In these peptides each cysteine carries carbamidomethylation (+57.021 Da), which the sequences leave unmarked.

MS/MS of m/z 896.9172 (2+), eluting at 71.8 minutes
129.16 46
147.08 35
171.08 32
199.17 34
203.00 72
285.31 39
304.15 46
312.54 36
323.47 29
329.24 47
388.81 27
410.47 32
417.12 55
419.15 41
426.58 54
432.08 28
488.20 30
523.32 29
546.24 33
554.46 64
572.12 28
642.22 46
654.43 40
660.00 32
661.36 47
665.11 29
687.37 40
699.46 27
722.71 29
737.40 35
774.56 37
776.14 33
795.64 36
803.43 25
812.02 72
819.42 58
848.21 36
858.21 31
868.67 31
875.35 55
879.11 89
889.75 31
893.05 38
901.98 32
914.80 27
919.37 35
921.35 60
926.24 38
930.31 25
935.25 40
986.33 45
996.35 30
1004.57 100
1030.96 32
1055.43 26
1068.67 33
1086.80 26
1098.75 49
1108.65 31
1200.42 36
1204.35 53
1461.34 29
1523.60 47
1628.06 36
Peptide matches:
1. VAVGDM[Oxidation]SLDDLDELER (confident, 99%)
Modified residues: oxidation on M6
Backbone bonds with an ion: 9 of 15
Source protein: Dihydroxy-acid dehydratase (ilvD, A0A1P8QVI2)
Measured neutral mass: 1791.820 Da
Peak identities: 171.08 = b2, 304.15 = y2, 417.12 = y3, 546.24 = y4, 572.12 = b6-NH3, 661.36 = y5, 774.56 = y6, 812.02 = y14++, 1004.57 = y8, 1204.35 = y10, 1523.60 = y13

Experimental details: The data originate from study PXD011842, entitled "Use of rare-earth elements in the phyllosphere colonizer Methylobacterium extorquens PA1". The sample was obtained from Methylorubrum extorquens PA1. Digestion protease: trypsin. Precursors were fragmented using HCD; instrument: Orbitrap Fusion. Fragment m/z values are accurate only to about 0.5.